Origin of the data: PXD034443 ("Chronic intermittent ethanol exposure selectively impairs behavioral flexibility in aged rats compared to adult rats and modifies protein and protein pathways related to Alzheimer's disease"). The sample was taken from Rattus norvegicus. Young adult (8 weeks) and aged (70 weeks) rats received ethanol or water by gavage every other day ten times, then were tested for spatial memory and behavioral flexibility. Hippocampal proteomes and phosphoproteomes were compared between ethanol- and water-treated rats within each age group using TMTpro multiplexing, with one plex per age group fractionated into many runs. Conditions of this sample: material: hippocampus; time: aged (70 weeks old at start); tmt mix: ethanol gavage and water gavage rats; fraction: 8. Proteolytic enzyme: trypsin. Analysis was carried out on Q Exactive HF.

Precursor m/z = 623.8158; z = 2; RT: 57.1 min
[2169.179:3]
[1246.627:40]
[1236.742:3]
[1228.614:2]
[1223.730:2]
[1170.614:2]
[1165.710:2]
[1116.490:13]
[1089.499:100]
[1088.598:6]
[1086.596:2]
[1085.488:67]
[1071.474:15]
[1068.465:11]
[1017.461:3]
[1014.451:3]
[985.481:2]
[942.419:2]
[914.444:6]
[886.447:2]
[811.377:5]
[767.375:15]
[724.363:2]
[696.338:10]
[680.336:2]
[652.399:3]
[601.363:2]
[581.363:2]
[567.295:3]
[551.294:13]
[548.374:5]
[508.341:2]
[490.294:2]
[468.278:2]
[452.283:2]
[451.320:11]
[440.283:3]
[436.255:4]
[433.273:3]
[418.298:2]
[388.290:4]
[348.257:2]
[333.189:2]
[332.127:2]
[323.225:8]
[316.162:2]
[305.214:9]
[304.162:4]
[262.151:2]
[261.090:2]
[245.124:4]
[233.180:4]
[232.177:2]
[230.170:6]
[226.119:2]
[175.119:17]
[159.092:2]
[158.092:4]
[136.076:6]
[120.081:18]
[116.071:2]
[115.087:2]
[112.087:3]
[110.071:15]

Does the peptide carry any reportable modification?
Yes, a TMTpro tag on the N-terminus.

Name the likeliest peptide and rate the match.
(+304.21)-MMEAFASR (prob. 0.99)

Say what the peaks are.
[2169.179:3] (n/a)
[1246.627:40] (precursor)
[1236.742:3] (n/a)
[1228.614:2] (n/a)
[1223.730:2] (n/a)
[1170.614:2] (n/a)
[1165.710:2] (n/a)
[1116.490:13] (n/a)
[1089.499:100] (n/a)
[1088.598:6] (n/a)
[1086.596:2] (n/a)
[1085.488:67] (n/a)
[1071.474:15] (n/a)
[1068.465:11] (n/a)
[1017.461:3] (n/a)
[1014.451:3] (n/a)
[985.481:2] (b6)
[942.419:2] (n/a)
[914.444:6] (b5)
[886.447:2] (a5)
[811.377:5] (y7)
[767.375:15] (b4)
[724.363:2] (n/a)
[696.338:10] (b3)
[680.336:2] (y6)
[652.399:3] (n/a)
[601.363:2] (n/a)
[581.363:2] (n/a)
[567.295:3] (b2)
[551.294:13] (y5)
[548.374:5] (n/a)
[508.341:2] (n/a)
[490.294:2] (n/a)
[468.278:2] (n/a)
[452.283:2] (n/a)
[451.320:11] (n/a)
[440.283:3] (n/a)
[436.255:4] (b1)
[433.273:3] (n/a)
[418.298:2] (n/a)
[388.290:4] (n/a)
[348.257:2] (n/a)
[333.189:2] (y3)
[332.127:2] (internal MEA)
[323.225:8] (n/a)
[316.162:2] (y3-NH3)
[305.214:9] (tag ion)
[304.162:4] (n/a)
[262.151:2] (y2)
[261.090:2] (n/a)
[245.124:4] (y2-NH3)
[233.180:4] (n/a)
[232.177:2] (n/a)
[230.170:6] (n/a)
[226.119:2] (n/a)
[175.119:17] (y1)
[159.092:2] (n/a)
[158.092:4] (y1-NH3)
[136.076:6] (n/a)
[120.081:18] (imm F)
[116.071:2] (n/a)
[115.087:2] (n/a)
[112.087:3] (imm R-NH3)
[110.071:15] (n/a)

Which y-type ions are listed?
y1, y2, y3, y5, y6 and y7.

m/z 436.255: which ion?
mz=436.255; ion=b1; description=the first residue (M), charge 1+